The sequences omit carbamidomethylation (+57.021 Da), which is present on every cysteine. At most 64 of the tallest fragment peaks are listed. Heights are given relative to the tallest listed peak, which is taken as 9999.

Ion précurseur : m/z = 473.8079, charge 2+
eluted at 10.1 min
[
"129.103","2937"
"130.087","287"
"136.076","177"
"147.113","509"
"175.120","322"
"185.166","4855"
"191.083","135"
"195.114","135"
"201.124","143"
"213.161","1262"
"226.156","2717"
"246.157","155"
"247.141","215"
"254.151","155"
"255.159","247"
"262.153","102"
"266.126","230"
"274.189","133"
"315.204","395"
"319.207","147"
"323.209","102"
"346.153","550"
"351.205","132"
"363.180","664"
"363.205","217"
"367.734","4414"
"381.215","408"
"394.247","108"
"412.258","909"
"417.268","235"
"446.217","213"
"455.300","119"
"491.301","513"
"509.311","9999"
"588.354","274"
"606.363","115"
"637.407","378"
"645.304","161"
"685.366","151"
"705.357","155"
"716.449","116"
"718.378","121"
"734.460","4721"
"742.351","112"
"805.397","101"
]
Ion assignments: {"y1+": 147.113, "y3+": 315.204, "y4+": 412.258, "y5+": 509.311, "y5++": 255.159, "y6+": 637.407, "y6++": 319.207, "y7+": 734.460, "y7++": 367.734, "y8++": 417.268, "b2+": 213.161, "y1-H2O+": 129.103, "y1-NH3+": 130.087, "y2-NH3+": 201.124, "y4-H2O+": 394.247, "a2+": 185.166, "internal PP": 195.114, "internal PK": 226.156, "internal PKP": 323.209, "internal PPPA": 363.205, "internal PKPPPA": 588.354}
Likeliest peptide: LVPKPPPAK, very high
Mods: none | Calculated mass: 945.6011 Da | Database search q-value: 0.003 | Protein: Histone-lysine N-methyltransferase SETD5 (SETD5, Q9C0A6) | Position in protein: 601-609 | Protein's organism: Homo sapiens | Precursor neutral mass: 945.601 Da | Order not fixed by the main ion series: P7-A8

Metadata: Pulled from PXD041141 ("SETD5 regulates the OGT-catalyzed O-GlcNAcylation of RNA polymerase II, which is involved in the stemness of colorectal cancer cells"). Species: Homo sapiens. Experimental condition: strain: HEK293T; material: cells, anti-FLAG immunoprecipitate (SETD5 gel band); genotype: Flag-SETD5 and OGT overexpression; treatment: Thiamet-G (OGA inhibitor); extract: anti-FLAG immunoprecipitation, in-gel tryptic digest. The proteins underwent trypsin digestion. Spectra from Orbitrap Fusion Lumos, fragmentation method HCD.